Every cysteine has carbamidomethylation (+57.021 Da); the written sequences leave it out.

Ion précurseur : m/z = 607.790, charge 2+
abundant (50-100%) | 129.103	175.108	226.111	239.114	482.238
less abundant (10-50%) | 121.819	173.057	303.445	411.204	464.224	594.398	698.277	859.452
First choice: THTAAPTGSTDGV - 90%
Modified residues: none | Calculated monoisotopic mass: 1213.5575 Da | Share of listed intensity explained: 49% | Protein: Proteolipid protein 2 (PLP2, A0A6J0VEM8)
Peak labels:
| m/z | ion |
|---|---|
| 175.11 | y2 |
| 239.11 | b2 |
| 411.20 | b4 |
| 482.24 | b5 |
| 464.22 | b5-H2O |
| 173.06 | DG internal |

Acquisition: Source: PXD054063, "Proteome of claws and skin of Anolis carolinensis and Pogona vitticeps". Species listed for the study: Anolis carolinensis and Pogona vitticeps. Tissue lysed in urea/thiourea/CHAPSO/DTT at 70 °C, homogenized, reduced, alkylated, SP3 bead cleanup, trypsin/LysC digestion, SPE; nano-LC Ultimate 3000 with Orbitrap Exploris 480 and FAIMS. Conditions of this sample: material: back skin. The digestion used trypsin. The peptide ions were fragmented by HCD; the mass spectrometer was Orbitrap Exploris 480.